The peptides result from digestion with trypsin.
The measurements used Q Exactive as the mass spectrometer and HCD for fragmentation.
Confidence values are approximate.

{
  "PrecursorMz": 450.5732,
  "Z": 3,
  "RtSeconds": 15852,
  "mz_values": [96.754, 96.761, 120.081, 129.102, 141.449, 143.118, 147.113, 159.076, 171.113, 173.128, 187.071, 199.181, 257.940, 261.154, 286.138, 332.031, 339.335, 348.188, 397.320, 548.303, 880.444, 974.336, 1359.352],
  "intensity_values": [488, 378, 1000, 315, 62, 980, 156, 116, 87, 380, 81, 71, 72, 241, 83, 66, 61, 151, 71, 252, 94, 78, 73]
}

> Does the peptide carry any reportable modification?
No reportable modification.

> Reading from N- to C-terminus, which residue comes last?
K (lysine).

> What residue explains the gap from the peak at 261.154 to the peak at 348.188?
Peak-to-peak difference 87.034; matches serine (S), residue mass 87.032.

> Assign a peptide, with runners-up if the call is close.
{"GLDALANFVTSGGK": "99%"}

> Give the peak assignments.
147.113: y1, 261.154: y3, 348.188: y4, 548.303: y6, 880.444: y9, 171.113: b2, 286.138: b3, 129.102: y1-H2O, 143.118: a2, 159.076: DA-CO internal, 187.071: DA internal, 120.081: Imm-F

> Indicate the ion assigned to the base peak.
The identity of the m/z 120.081 peak is Imm-F: the immonium ion of phenylalanine.

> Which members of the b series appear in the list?
b2 and b3.